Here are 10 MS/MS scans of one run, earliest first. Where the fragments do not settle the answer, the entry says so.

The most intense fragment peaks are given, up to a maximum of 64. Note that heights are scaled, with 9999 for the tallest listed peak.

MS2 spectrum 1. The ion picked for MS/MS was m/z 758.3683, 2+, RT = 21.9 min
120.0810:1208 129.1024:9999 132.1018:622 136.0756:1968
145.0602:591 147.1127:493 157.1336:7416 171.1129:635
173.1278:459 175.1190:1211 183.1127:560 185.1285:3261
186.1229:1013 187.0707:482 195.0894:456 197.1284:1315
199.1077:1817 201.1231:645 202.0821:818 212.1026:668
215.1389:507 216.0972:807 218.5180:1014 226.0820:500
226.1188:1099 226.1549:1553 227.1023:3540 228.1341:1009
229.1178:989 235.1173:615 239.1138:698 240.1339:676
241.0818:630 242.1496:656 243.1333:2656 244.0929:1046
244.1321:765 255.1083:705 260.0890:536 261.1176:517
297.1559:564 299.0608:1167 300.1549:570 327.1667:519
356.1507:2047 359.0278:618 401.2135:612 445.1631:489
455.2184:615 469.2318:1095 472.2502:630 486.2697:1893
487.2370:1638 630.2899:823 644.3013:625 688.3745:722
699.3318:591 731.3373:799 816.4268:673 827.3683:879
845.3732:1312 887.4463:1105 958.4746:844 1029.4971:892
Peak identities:
132.1018: y1
487.2370: y4
887.4463: y8
958.4746: y9
185.1285: b2
242.1496: b3
1029.4971: b12
243.1333: y2-H2O
469.2318: y4-H2O
157.1336: a2
202.0821: int. GGS
228.1341: int. LGG
244.0929: int. GDA
260.0890: int. SGD
401.2135: int. GKTN
Candidates:
1. ALGGSGDAGKTNPEEL, probability 85%
Calculated monoisotopic mass: 1514.7213 Da
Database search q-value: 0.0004
From protein: OsmC-like protein (AA0117_g6734, A0A177D985)

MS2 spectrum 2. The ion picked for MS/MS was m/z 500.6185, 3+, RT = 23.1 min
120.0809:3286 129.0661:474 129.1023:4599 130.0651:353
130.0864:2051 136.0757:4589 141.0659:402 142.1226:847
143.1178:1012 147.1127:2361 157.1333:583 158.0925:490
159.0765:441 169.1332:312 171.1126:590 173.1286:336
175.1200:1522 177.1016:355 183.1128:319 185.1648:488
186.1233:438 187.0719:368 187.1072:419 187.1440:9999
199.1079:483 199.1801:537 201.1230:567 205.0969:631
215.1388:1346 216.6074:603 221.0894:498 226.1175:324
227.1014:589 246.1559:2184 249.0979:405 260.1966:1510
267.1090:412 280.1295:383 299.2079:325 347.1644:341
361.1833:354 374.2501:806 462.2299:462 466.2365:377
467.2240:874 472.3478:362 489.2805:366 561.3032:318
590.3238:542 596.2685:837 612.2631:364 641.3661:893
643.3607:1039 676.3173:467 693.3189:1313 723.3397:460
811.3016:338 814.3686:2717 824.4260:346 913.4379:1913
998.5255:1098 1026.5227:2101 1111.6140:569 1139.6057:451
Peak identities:
147.1127: y1
260.1966: y2
187.1440: y3++
472.3478: y4
643.3607: y12++
215.1388: b2
129.1023: y1-H2O
130.0864: y1-NH3
Candidates:
1. TITTPREGGDVLIK, probability 80%

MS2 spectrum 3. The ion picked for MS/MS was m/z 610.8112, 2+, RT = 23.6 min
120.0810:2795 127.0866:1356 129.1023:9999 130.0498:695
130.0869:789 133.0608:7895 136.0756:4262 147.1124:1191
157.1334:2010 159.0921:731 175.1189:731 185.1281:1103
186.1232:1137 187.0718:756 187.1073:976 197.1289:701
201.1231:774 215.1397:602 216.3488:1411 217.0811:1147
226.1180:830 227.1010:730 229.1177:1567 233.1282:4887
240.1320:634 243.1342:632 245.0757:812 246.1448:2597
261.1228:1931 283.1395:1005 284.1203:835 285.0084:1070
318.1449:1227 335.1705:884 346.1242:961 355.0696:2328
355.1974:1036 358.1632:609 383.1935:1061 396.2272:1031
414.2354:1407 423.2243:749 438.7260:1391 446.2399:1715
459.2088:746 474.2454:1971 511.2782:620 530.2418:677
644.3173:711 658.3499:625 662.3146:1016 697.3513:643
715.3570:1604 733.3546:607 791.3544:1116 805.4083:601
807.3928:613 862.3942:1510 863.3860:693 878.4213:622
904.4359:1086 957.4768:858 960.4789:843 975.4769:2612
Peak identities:
133.0608: y1
246.1448: y2
261.1228: b2
318.1449: b3
446.2399: b4
662.3146: b6
791.3544: b7
904.4359: b8
975.4769: b9
229.1177: y2-NH3
233.1282: a2
346.1242: int. TDE
358.1632: int. DEL
459.2088: int. TDEL
136.0756: Imm-Y
Candidates:
1. PYGKTDELAIN, probability 99%
Calculated monoisotopic mass: 1219.6085 Da
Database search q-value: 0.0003
From protein: Transketolase (AA0117_g10741, A0A177DW17)

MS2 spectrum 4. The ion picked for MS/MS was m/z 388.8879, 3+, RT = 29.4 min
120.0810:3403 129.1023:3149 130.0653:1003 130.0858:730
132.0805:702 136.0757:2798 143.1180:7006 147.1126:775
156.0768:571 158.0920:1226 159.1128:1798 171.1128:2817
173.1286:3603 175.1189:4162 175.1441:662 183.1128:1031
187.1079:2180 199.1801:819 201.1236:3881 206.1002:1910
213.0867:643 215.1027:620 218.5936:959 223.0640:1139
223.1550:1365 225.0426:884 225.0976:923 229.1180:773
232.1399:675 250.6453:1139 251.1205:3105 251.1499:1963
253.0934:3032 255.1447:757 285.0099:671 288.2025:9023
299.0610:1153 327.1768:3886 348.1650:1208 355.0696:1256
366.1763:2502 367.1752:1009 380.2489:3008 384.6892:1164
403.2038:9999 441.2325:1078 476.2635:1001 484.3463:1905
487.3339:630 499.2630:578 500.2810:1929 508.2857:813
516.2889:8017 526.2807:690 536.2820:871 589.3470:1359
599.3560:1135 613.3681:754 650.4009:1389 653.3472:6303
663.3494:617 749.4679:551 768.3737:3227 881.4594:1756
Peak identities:
175.1189: y1
232.1399: y2
403.2038: y4
516.2889: y5
653.3472: y6
327.1768: y6++
768.3737: y7
384.6892: y7++
881.4594: y8
441.2325: y8++
526.2807: y10++
171.1128: b2
158.0920: y1-NH3
499.2630: y5-NH3
143.1180: a2
366.1763: int. LDH
Candidates:
1. IGILDHLGNGR, probability 99%
Calculated monoisotopic mass: 1163.6411 Da
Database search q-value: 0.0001

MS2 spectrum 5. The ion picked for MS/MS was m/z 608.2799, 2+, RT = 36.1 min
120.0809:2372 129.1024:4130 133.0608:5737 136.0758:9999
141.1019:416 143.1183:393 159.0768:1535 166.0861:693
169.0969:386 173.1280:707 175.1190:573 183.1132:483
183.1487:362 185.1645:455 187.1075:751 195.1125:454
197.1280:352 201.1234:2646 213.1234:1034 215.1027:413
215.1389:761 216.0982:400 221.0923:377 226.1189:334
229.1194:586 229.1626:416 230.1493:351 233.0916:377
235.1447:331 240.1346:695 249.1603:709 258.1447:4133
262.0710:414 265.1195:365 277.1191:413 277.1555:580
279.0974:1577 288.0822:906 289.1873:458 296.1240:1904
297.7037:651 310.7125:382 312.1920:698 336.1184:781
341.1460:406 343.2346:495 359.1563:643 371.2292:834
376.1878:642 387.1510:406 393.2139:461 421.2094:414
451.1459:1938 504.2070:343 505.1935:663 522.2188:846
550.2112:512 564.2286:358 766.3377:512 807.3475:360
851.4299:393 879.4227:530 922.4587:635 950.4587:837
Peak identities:
133.0608: y1
296.1240: y2
159.0768: b2
258.1447: b3
371.2292: b4
279.0974: y2-NH3
240.1346: b3-H2O
230.1493: a3
343.2346: a4
187.1075: int. DV-CO
215.1027: int. DV
221.0923: int. YG
249.1603: int. IY-CO
277.1555: int. IY
288.0822: int. GDD
336.1184: int. YGD
387.1510: int. GDDV
451.1459: int. YGDD
136.0758: Imm-Y
Candidates:
1. TGVIYGDDVYN, probability 99%
Calculated monoisotopic mass: 1214.5455 Da
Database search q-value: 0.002

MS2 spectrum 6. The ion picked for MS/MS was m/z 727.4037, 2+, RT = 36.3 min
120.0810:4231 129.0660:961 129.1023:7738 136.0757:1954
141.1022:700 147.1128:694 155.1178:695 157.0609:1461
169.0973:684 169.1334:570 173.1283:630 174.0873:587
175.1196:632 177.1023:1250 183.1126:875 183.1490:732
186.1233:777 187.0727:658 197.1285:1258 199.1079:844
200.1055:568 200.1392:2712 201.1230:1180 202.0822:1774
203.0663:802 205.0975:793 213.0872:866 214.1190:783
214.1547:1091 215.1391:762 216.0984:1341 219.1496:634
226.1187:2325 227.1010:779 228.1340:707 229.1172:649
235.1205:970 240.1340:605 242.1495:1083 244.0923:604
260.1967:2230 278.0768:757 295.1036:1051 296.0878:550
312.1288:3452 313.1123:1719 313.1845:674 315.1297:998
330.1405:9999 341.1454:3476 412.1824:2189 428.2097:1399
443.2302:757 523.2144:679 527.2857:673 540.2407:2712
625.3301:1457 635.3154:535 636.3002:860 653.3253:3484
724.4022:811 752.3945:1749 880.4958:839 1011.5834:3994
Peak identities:
260.1967: y2
1011.5834: y9
202.0822: b2
330.1405: b3
312.1288: b3-H2O
313.1123: b3-NH3
174.0873: a2
313.1845: int. AQL
315.1297: int. QDA
341.1454: int. PQD
412.1824: int. PQDA
540.2407: int. PQDAQ
653.3253: int. PQDAQL
Candidates:
1. NSQIPQDAQLVKL, probability 70%

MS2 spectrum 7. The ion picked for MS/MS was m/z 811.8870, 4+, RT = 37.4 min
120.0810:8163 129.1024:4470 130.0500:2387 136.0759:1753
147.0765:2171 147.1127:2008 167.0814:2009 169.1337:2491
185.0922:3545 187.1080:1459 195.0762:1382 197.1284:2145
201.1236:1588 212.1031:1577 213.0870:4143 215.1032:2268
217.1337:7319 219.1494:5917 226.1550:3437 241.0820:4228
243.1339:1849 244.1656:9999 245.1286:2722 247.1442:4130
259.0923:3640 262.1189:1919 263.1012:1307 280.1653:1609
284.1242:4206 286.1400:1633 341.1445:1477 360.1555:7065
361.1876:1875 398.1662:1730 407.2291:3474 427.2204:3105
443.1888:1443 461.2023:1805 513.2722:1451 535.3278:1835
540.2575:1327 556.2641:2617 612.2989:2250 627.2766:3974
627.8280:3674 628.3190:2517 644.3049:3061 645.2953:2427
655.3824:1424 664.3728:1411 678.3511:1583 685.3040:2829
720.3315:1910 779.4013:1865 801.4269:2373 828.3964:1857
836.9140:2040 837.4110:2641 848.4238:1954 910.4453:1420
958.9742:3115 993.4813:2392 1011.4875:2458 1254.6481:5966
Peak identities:
147.1127: y1
244.1656: y2
407.2291: y3
535.3278: y4
664.3728: y5
801.4269: y6
1254.6481: y10
627.8280: y10++
678.3511: y11++
779.4013: y13++
836.9140: y14++
910.4453: y15++
958.9742: y16++
247.1442: b2
361.1876: b3
644.3049: b6
828.3964: b8
129.1024: y1-H2O
226.1550: y2-H2O
513.2722: y8-NH3++
627.2766: b6-NH3
219.1494: a2
167.0814: int. PS-H2O
185.0922: int. PS
201.1236: int. SL
212.1031: int. NP
213.0870: int. PD
217.1337: int. PF-CO
241.0820: int. EE-H2O
243.1339: int. LE
245.1286: int. PF
259.0923: int. EE
262.1189: int. FN
263.1012: int. FD
284.1242: int. PDA
341.1445: int. PDQ
360.1555: int. PFD
398.1662: int. NPDA
427.2204: int. PSLE
461.2023: int. PFDT
556.2641: int. PSLEE
685.3040: int. PSLEEE
720.3315: int. PDQLHE
120.0810: Imm-F
136.0759: Imm-Y
837.4110: y14++ M+1
Candidates:
1. VFNPDAPSLEEEPFDTTTPDQLHEKYPK, probability 99%
Calculated monoisotopic mass: 3243.5248 Da
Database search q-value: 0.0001

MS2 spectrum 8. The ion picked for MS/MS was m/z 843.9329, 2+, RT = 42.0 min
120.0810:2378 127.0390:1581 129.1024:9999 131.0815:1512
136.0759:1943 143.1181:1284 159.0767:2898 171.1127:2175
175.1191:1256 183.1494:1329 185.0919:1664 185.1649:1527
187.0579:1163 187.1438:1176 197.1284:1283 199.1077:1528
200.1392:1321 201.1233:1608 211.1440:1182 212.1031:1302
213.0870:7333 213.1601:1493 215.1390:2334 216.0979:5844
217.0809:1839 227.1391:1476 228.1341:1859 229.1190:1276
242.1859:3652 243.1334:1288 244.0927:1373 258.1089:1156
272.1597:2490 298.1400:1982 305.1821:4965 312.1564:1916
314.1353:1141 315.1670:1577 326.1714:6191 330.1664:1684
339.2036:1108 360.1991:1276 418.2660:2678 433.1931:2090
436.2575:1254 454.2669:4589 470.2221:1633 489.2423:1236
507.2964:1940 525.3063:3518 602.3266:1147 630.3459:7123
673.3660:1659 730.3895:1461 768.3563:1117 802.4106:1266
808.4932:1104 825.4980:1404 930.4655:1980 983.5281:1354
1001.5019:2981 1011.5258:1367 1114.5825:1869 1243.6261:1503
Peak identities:
175.1191: y1
360.1991: y3
489.2423: y4
602.3266: y5
673.3660: y6
802.4106: y7
930.4655: y8
1001.5019: y9
1114.5825: y10
1243.6261: y11
216.0979: b2
315.1670: b3
298.1400: b3-NH3
Candidates:
1. TNVQELAQEAIENAR via the M+1 peak, probability 90%
Calculated monoisotopic mass: 1684.8380 Da
From protein: Protein-serine/threonine kinase (AA0117_g7485, A0A177DZR6)

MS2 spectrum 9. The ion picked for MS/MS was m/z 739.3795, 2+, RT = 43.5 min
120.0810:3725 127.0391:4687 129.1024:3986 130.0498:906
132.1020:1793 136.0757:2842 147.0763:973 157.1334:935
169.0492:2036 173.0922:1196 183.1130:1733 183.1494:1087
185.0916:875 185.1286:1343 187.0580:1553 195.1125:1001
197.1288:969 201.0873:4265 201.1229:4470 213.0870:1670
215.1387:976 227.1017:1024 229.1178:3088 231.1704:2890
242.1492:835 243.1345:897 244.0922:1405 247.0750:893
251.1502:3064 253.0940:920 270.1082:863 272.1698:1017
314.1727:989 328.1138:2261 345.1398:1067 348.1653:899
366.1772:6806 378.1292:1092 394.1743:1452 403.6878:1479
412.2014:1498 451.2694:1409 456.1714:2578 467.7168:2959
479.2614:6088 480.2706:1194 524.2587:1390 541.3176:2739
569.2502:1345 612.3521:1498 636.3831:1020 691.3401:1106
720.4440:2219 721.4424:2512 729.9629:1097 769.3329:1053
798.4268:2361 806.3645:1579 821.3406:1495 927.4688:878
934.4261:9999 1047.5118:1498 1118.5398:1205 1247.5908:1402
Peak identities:
132.1020: y1
231.1704: y2
251.1502: b2
366.1772: b3
479.2614: b4
691.3401: b6
806.3645: b7
403.6878: b7++
934.4261: b8
467.7168: b8++
1047.5118: b9
524.2587: b9++
1118.5398: b10
1247.5908: b11
348.1653: b3-H2O
451.2694: a4
314.1727: int. LAE
328.1138: int. PDD
456.1714: int. PDDQ
Candidates:
1. LHDIPDDQLAEVL, probability 99%
Calculated monoisotopic mass: 1476.7460 Da
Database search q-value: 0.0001
From protein: Adenosine 5'-monophosphoramidase HNT1 (AA0117_g1108, A0A177DXF7)

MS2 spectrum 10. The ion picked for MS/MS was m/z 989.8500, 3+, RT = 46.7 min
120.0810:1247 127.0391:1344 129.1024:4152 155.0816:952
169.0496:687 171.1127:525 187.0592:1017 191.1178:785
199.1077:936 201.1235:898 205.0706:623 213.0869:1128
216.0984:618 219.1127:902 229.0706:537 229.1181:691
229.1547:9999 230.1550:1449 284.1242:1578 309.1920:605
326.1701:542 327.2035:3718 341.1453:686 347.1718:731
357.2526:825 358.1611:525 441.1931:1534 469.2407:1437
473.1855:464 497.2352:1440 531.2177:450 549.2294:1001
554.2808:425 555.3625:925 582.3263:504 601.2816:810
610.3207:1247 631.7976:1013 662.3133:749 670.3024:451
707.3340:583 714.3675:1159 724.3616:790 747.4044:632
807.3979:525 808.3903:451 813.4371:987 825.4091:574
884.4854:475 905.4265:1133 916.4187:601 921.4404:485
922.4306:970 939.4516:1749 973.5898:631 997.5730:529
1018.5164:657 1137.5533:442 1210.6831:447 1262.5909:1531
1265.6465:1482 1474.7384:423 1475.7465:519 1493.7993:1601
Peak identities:
229.1547: y2
357.2526: y3
884.4854: y8
997.5730: y9
1210.6831: y12
1493.7993: y15
747.4044: y15++
219.1127: b2
347.1718: b3
549.2294: b5
662.3133: b6
905.4265: b8
1018.5164: b9
1262.5909: b11
631.7976: b11++
1474.7384: b13
531.2177: b5-H2O
191.1178: a2
284.1242: int. PGE
327.2035: int. VLN
341.1453: int. PGEG
358.1611: int. DIE
473.1855: int. DIED
497.2352: int. PGEGGV
120.0810: Imm-F
1475.7465: b13 M+1
Candidates:
1. FAQSDIKDIEDLVPGEGGVLNTNPTKPL, probability 90%
Calculated monoisotopic mass: 2966.5237 Da
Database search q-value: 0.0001

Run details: The study profiles surface-exposed and secreted proteins of allergenic fungal conidia by trypsin shaving, comparing the Aspergillus fumigatus surface proteome across growth temperatures and germination stages, and extends the comparison to Alternaria alternata, Penicillium rubens and Cladosporium herbarum. The sample: organism: Alternaria alternata; material: resting conidia. Protein cleavage by trypsin. Data were collected on Q Exactive.